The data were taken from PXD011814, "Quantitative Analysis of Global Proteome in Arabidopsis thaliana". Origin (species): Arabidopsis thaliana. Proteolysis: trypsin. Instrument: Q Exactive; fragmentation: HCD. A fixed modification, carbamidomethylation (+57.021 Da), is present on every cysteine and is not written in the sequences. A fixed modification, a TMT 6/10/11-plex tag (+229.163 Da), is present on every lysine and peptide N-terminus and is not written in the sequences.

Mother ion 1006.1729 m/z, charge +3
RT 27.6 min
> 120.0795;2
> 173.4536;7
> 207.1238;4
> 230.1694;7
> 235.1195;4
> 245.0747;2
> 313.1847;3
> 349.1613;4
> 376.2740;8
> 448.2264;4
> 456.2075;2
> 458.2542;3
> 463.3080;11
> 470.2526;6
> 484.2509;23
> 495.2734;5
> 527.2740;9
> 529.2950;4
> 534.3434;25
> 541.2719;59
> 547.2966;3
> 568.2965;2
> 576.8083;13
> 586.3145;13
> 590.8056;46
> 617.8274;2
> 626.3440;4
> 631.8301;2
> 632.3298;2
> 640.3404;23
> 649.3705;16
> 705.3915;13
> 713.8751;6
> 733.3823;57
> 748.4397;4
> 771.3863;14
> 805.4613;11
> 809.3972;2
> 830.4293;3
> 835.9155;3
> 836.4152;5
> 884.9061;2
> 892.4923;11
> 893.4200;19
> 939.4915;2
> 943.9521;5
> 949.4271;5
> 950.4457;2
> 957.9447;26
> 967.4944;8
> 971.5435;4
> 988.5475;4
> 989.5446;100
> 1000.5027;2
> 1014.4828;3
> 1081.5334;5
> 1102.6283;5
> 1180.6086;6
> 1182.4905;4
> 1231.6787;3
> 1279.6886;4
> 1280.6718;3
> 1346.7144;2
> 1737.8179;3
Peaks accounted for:
376.2740,y1 +K
463.3080,y2 +S
534.3434,y3 +A
649.3705,y4 +D
748.4397,y5 +V
805.4613,y6 +G
892.4923,y7 +S
989.5446,y8 +P
495.2734,y8^2
1102.6283,y9 +I
1231.6787,y10 +E
1737.8179,y14
458.2542,b2 +NN
529.2950,b3 +A
586.3145,b4 +G
733.3823,b5 +F
830.4293,b6 +P
967.4944,b7 +H
484.2509,b7^2
1081.5334,b8 +N
541.2719,b8^2
1180.6086,b9 +V
590.8056,b9^2
640.3404,b10^2 +V
713.8751,b11^2 +F
771.3863,b12^2 +D
835.9155,b13^2 +E
893.4200,b14^2 +D
957.9447,b15^2 +E
1014.4828,b16^2 +I
971.5435,y8-18
568.2965,b4-18
631.8301,b10-17^2
884.9061,b14-17^2
949.4271,b15-17^2
705.3915,a5
1000.5027,precursor-17^3
207.1238,int PH-28
235.1195,int PH
245.0747,int DE
313.1847,int NVV
349.1613,int PHN
448.2264,int PHNV
456.2075,int PSGVD
547.2966,int PHNVV
120.0795,imm(F)
230.1694,whole tag
632.3298,b10-17^2+i
836.4152,b13^2+i
Assignment: NNAGFPHNVVFDEDEIPSGVDASK (confidence 99%)
Theoretical neutral mass: 3015.4980 Da
Bond coverage: 22 of 23
Precursor neutral mass: 3015.497 Da